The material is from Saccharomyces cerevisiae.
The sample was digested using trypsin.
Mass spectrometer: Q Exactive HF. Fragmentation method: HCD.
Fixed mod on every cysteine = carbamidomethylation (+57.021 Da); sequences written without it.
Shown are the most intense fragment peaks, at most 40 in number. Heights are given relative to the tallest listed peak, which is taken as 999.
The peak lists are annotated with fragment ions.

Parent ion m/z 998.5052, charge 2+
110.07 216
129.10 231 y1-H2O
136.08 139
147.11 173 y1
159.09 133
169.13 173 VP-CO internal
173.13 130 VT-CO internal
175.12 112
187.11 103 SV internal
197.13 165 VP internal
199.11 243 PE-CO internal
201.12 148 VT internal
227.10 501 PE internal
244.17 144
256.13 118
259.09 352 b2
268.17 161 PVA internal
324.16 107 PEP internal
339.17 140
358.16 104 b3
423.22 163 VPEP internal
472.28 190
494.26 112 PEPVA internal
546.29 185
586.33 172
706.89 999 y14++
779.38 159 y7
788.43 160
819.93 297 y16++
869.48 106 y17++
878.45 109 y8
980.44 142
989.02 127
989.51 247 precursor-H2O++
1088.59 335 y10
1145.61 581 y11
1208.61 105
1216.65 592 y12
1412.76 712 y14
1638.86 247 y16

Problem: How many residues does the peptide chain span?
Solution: Length: 19 residues.

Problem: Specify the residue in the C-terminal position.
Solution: K = lysine.

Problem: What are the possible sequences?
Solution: EEVPEPVAGPIVESSVTEK [0.99]

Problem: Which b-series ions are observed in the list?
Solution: b2 and b3.

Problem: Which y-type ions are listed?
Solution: y1, y7, y8, y10, y11, y12, y14, y16 and y17.

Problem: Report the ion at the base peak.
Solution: The ion y14++ accounts for m/z 706.89: the last 14 residues (PVAGPIVESSVTEK), charge 2+.